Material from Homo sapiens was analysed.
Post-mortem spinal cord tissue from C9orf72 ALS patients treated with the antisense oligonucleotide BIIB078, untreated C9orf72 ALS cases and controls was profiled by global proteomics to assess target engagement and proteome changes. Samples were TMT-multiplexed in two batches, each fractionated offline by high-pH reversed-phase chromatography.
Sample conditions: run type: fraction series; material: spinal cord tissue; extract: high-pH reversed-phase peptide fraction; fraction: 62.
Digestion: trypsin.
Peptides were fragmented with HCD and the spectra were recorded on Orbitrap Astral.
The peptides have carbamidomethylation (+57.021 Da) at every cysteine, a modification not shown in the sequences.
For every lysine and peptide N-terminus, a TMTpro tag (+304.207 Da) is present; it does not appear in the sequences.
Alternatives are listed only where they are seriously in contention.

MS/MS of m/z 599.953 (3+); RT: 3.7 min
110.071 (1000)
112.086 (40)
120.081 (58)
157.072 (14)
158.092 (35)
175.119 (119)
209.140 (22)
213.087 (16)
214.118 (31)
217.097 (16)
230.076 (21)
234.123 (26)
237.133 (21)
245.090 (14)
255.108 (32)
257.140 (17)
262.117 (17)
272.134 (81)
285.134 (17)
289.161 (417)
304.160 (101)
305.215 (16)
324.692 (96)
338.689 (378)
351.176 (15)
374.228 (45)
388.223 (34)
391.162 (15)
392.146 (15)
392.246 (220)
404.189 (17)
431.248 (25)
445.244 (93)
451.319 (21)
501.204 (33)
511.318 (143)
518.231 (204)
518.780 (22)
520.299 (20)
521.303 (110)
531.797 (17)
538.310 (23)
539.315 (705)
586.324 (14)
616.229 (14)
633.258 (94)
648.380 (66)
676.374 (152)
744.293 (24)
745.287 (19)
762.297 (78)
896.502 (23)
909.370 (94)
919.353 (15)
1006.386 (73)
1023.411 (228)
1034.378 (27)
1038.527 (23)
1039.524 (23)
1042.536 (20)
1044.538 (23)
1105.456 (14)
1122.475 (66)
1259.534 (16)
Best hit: SFHVNFEDNDNR (confidence 0.99)
Mods: only the fixed ones | Formula: C71[13C]7H113N21[15N]2O26 | Backbone bonds with an ion: 11 of 11 | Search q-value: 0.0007 | Protein: Carbonic anhydrase 1 (CA1, P00915) | Residues: 66-77 | Taxon: Homo sapiens | Cleavage: one end was not made by the enzyme | Order not shown by the fragments: none
Peak identities: immonium H = 110.071, immonium R-NH3 = 112.086, immonium F = 120.081, y1-NH3 = 158.092, y1 = 175.119, HV-CO internal = 209.140, VN internal = 214.118, DN internal = 230.076, NF-CO internal = 234.123, HV internal = 237.133, FH-CO internal = 257.140, NF internal = 262.117, y2-NH3 = 272.134, FH internal = 285.134, y2 = 289.161, intact tag = 305.215, b3²⁺ = 338.689, HVN internal = 351.176, b4²⁺ = 388.223, NFE internal = 391.162, FED internal = 392.146, b1 = 392.246, y3 = 404.189, b5²⁺ = 445.244, y4-NH3 = 501.204, a2 = 511.318, y4 = 518.231, b6²⁺ = 518.780, b2-H2O = 521.303, b2 = 539.315, y5-NH3 = 616.229, y5 = 633.258, a3 = 648.380, b3 = 676.374, y6-H2O = 744.293, y6 = 762.297, y7 = 909.370, y8-NH3 = 1006.386, y8 = 1023.411, y9-NH3 = 1105.456, y9 = 1122.475, y10 = 1259.534